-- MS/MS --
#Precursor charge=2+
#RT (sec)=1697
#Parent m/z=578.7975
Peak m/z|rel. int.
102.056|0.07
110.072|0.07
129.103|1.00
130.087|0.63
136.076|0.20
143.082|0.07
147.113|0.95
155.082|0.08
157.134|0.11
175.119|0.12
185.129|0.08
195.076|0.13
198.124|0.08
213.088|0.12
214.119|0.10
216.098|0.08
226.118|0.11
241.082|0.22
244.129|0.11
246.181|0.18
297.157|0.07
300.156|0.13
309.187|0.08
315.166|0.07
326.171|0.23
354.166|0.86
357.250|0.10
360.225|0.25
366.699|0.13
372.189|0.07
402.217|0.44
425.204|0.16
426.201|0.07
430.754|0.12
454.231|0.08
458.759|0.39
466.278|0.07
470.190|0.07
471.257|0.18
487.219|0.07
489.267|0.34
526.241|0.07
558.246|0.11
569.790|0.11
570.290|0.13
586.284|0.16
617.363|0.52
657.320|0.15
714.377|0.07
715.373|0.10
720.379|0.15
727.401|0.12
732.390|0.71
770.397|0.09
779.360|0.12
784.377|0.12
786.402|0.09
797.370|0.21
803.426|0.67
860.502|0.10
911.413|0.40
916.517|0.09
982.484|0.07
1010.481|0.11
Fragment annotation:
ion	m/z
y1-H2O	129.103
y1	147.113
b3	354.166
y6	732.390
y7	803.426
y1-NH3	130.087
y5	617.363
y7²⁺	402.217
b8	911.413
y8²⁺	458.759
y4	489.267
y3	360.225
a3	326.171
b2	241.082
b7	797.370
y2	246.181
y4-H2O	471.257
b4	425.204
precursor-H2O²⁺+i	570.290
int. LAD	300.156
y6²⁺	366.699
a2	213.088
b7-H2O	779.360
int. DK	244.129
precursor-H2O²⁺	569.790
int. LA-CO	157.134
b9	1010.481
int. NV	214.119
y7-NH3	786.402
y8	916.517
int. LA	185.129
y5²⁺	309.187
immonium E	102.056
int. KEN	372.189
y6-H2O	714.377
int. ADK	315.166
int. DKEN	487.219
a9	982.484
Putative peptide: [Gln->pyro-Glu]-QELADKENVK
Confidence: confident, 99%
Alternative assignments: none found
PTMs: cyclisation to pyroglutamate on the N-terminus
Monoisotopic mass: 1155.5772 Da
Intensity explained: 79%
Protein's organism: Drosophila melanogaster
Residues the ladder does not order: Q1-E2

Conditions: The specimen is from Drosophila melanogaster. Proteins were subjected to digestion with trypsin. Setup: Q Exactive, HCD.